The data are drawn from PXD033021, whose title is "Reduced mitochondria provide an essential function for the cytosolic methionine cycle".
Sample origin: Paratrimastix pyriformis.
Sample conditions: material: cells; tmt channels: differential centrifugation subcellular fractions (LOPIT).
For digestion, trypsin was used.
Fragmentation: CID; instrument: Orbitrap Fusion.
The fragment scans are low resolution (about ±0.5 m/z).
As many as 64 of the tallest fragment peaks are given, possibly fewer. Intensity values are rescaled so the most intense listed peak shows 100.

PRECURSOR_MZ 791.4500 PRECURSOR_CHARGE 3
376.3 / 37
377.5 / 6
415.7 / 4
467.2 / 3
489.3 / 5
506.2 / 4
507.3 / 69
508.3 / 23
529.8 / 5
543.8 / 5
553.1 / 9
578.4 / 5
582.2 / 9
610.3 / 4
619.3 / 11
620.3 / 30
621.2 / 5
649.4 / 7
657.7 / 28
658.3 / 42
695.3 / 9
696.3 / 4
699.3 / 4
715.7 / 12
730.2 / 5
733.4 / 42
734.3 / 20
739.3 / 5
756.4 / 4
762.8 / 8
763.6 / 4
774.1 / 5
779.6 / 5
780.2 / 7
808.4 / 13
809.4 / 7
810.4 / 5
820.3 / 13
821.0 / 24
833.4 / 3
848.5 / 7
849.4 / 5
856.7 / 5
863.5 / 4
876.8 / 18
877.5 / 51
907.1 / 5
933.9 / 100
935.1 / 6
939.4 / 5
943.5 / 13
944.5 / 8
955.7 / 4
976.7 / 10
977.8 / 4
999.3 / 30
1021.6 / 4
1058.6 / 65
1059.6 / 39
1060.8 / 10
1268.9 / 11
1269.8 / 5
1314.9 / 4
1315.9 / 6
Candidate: [TMT6plex]-EFLNPLDPIQQDLLMK[TMT6plex]
Match confidence: very high, 99%
Modifications: a TMT 6/10/11-plex tag on the N-terminus and a TMT 6/10/11-plex tag on K16
Theoretical neutral mass: 2371.3227 Da
Mass error: +2.3 ppm
Matched intensity: 63%
Bond coverage: 11 of 15
Protein match: Actin-related protein 2/3 complex subunit 5 (PAPYR_9074, A0ABQ8UDB2)
Protein positions: 64-79
Taxon: Paratrimastix pyriformis
Fragment assignments:
y14 2+ or b14 2+	933.9
y2	507.3
b7	1058.6
y9 2+	658.3
b4 or y4	733.4
b7 isotope	1059.6
y1	376.3
b15 2+	999.3
y3	620.3
y2 isotope	508.3
b12 2+ or y12 2+	820.3
b6	943.5
y10 2+	715.7
b3	619.3
y6	976.7
y7 2+	553.1
b6 isotope	944.5
y5	848.5
y3 isotope	621.2
y5 isotope	849.4
b8 2+	578.4
b2	506.2
y9	1314.9
y6 isotope	977.8